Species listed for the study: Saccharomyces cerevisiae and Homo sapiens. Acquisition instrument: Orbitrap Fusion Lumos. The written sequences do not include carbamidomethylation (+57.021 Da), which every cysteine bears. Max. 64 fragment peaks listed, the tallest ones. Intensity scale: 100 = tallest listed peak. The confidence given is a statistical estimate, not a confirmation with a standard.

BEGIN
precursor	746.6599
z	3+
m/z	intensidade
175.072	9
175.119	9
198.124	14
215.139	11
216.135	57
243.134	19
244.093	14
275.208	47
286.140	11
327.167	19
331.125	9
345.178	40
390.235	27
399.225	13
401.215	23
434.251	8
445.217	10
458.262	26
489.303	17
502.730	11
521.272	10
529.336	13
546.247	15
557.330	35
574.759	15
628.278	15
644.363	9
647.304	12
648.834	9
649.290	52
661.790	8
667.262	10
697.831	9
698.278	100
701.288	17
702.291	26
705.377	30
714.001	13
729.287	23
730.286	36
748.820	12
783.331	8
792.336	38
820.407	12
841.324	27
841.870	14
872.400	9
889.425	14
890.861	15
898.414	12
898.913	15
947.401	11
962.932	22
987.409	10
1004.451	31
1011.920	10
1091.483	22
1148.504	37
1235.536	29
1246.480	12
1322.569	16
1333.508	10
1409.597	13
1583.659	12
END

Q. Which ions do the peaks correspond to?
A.
275.208: y2 +KK
390.235: y3 +D
489.303: y4 +V
705.377: y6 +SE
820.407: y7 +D
987.409: y8 +S(ph)
1246.480: y11 +GSD
1333.508: y12 +S
667.262: y12++
841.324: y16++
890.861: y17++ +V
947.401: y18++ +L
1011.920: y19++ +E
216.135: b2 +SK
345.178: b3 +E
458.262: b4 +L
557.330: b5 +V
644.363: b6 +S
889.425: y8-H3PO4
445.217: y8-H3PO4++
1004.451: y9-H3PO4
502.730: y9-H3PO4++
1091.483: y10-H3PO4
546.247: y10-H3PO4++
1148.504: y11-H3PO4
574.759: y11-H3PO4++
1235.536: y12-H3PO4
1322.569: y13-H3PO4
661.790: y13-H3PO4++
1409.597: y14-H3PO4
748.820: y15-H3PO4++
1583.659: y16-H3PO4
792.336: y16-H3PO4++
841.870: y17-H3PO4++
898.414: y18-H3PO4++
962.932: y19-H3PO4++
198.124: b2-H2O
327.167: b3-H2O
529.336: a5
714.001: p-H3PO4+++
175.072: internal-SS
215.139: internal-EL-CO
243.134: internal-EL
898.913: y18-H3PO4++ isotope

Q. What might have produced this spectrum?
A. SKELVSSSSSGSDS(ph)DSEVDKK - 0.99

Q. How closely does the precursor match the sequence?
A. Since the calculated m/z is 746.6601, the error works out to -0.2 ppm.

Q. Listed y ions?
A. y2, y3, y4, y6, y7, y8, y11, y12, y16, y17, y18 and y19.

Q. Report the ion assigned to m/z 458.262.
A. What appears at m/z 458.262 is b4, namely the first 4 residues (SKEL), charge 1+.

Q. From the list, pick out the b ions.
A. b2, b3, b4, b5 and b6.